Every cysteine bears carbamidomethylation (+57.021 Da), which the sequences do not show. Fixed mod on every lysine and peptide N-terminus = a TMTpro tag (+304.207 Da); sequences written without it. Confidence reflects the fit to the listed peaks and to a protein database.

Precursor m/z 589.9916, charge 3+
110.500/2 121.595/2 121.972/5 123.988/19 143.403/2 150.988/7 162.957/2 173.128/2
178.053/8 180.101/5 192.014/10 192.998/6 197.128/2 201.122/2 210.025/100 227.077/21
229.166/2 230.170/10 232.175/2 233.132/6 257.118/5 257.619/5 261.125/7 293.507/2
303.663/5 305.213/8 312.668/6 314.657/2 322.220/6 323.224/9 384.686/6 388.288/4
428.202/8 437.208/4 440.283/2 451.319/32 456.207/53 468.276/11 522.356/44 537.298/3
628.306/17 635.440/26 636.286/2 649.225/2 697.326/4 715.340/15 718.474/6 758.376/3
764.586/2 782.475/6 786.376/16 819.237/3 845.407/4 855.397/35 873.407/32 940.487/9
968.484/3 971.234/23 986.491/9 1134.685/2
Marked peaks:
451.319 y1+
522.356 y2+
635.440 y3+
782.475 y4+
468.276 b1+
628.306 b2+
715.340 b3+
786.376 b4+
873.407 b5+
986.491 b6+
718.474 y4-CH4SO+
697.326 b3-H2O+
855.397 b5-H2O+
968.484 b6-H2O+
440.283 a1+
758.376 a4+
845.407 a5+
305.213 whole tag
Interpretation: YCSASIM(ox)LAK
How sure: 99%
Mass error: -1.5 ppm; Matched intensity: 42%; Cleavages seen: 9 of 9; Residues whose order the peaks leave open: none

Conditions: The enzyme used for digestion was trypsin. Acquisition was done on Orbitrap Exploris 480. Processing: isotope clusters collapsed and converted to charge 1; other peaks left as measured.